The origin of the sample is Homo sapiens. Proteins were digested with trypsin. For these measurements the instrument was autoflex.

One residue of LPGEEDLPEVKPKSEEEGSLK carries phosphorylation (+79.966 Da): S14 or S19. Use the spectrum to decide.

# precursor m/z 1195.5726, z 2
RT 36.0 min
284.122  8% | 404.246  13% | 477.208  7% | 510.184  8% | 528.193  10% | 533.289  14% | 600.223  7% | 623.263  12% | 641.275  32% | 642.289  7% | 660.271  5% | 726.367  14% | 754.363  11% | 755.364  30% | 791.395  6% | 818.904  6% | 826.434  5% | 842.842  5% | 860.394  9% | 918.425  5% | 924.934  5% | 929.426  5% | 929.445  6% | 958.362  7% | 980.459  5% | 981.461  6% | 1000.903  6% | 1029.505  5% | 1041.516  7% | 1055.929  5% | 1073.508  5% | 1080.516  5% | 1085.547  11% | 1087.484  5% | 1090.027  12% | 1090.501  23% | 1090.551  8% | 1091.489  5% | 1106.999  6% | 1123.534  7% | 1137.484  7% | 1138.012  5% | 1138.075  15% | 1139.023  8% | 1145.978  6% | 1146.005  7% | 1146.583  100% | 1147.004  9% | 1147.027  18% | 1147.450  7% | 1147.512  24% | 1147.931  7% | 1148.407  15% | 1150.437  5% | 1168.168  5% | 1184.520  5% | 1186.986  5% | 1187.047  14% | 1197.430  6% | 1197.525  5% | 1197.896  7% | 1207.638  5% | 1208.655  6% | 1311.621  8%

Site: S14. Peptide: LPGEEDLPEVKPKS[Phospho]EEEGSLK. The modification must be on S14, not on S19, to fit y4 at 404.246, y5 at 533.289 and b16++ at 929.426.

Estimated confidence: 0.99
Peak labels: {"404.246": "y4", "533.289": "y5", "958.362": "y8", "1311.621": "y11", "818.904": "y14++", "1090.501": "y19++", "1139.023": "y20++", "641.275": "b6", "754.363": "b7", "980.459": "b9", "1207.638": "b11", "929.426": "b16++", "860.394": "y8-H3PO4", "1085.547": "y10-H3PO4", "826.434": "y15-H3PO4++", "1041.516": "y19-H3PO4++", "1090.027": "y20-H3PO4++", "623.263": "b6-H2O", "791.395": "b14-H2O++", "726.367": "a7", "1146.583": "parent-H3PO4++", "1187.047": "parent-NH3++", "284.122": "internal PGE", "528.193": "internal PGEED", "981.461": "b9 iso1"}